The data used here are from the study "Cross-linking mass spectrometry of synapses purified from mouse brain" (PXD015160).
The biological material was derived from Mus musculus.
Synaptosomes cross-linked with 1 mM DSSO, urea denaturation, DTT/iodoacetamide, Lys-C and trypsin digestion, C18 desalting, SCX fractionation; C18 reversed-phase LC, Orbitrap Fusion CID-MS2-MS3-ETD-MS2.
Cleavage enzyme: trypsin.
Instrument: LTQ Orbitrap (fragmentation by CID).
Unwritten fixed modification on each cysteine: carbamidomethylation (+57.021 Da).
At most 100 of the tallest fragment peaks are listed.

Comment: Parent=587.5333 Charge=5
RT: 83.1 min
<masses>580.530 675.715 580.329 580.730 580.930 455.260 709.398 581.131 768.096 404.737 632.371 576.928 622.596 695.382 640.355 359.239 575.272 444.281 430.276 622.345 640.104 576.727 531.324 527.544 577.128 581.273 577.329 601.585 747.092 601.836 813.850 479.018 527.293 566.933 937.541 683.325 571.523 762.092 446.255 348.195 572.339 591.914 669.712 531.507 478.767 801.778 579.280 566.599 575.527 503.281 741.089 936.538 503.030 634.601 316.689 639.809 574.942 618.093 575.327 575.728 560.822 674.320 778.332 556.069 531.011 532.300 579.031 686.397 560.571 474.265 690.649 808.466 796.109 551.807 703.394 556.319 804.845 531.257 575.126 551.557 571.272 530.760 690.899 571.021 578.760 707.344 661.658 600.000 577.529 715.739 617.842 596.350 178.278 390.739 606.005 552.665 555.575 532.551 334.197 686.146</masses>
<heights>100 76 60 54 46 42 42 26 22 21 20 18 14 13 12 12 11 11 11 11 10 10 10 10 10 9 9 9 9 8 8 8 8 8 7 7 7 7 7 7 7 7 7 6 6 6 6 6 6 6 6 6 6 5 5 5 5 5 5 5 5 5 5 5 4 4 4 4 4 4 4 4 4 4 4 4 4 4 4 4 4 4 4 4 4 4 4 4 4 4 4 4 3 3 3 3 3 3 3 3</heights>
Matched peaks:
mz,ion
359.239,y3
430.276,y4
531.324,y5
632.371,y6
316.689,y6++
675.715,y20+++
709.398,y21+++
747.092,y22+++
695.382,b7
348.195,b7++
808.466,b8
404.737,b8++
455.260,b9++
768.096,b23+++
801.778,b24+++
446.255,b9-H2O++
Ranking:
#1 SSRPPGLLTPRPPSGSARPPPPVTTAALR (confidence 60%)
#2 none of these (confidence 40%)